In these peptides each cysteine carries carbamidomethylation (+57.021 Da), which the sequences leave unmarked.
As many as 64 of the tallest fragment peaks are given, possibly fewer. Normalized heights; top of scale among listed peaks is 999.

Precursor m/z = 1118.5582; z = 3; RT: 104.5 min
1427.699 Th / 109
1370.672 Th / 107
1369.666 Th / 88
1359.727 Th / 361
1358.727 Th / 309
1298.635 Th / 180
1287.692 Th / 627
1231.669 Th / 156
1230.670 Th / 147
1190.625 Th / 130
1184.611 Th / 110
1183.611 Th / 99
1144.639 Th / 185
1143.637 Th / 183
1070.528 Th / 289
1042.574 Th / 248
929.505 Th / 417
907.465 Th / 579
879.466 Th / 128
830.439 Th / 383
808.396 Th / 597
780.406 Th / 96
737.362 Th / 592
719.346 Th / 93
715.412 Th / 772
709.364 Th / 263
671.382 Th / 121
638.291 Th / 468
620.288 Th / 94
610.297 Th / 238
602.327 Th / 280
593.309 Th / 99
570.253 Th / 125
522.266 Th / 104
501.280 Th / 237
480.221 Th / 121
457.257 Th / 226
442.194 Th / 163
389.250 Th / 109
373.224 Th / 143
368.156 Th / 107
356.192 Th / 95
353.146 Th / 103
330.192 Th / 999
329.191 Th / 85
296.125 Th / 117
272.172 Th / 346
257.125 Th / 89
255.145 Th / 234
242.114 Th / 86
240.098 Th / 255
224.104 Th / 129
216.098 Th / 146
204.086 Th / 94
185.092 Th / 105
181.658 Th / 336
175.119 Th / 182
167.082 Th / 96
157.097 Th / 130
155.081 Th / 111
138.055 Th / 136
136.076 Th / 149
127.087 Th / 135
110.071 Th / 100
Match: SQLGDHVAVYLDAGPSEQQAGSTIVDLTGATPR
Certainty: 0.99
Molecular formula: C143H229N41O52
Monoisotopic mass: 3352.6535 Da
Mass error: -0.2 ppm
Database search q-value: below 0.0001
Protein: Putative threonylcarbamoyl-AMP synthase (Rv1301, P9WGC9)
Position in protein: 160-192
Taxon: Mycobacterium tuberculosis
Fragment annotation: y1 175.119, y2 272.172, y3 373.224, y5 501.280, y6 602.327, y7 715.412, y8 830.439, y9 929.505, y11 1143.637, y12 1230.670, y13 1287.692, y14 1358.727, b2 216.098, b6 638.291, b7 737.362, b8 808.396, b9 907.465, b10 1070.528, b11 1183.611, b12 1298.635, b13 1369.666, y2-NH3 255.145, y3-NH3 356.192, b7-H2O 719.346, a6 610.297, a7 709.364, a8 780.406, a9 879.466, int GP-CO 127.087, int GP 155.081, int PS-CO 157.097, int PS-H2O 167.082, int PS 185.092, int GPS-H2O 224.104, int GPS 242.114, int QQ 257.125, int PSEQ 442.194, int PSEQQ 570.253, imm. H 110.071, imm. Y 136.076, y11 isotope 1144.639, b11 isotope 1184.611, y12 isotope 1231.669, y14 isotope 1359.727, b13 isotope 1370.672

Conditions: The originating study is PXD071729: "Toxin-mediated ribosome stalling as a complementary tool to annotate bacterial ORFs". Taxonomy: Mycobacterium tuberculosis H37Rv. The protease here was trypsin. Data acquired on Orbitrap Eclipse.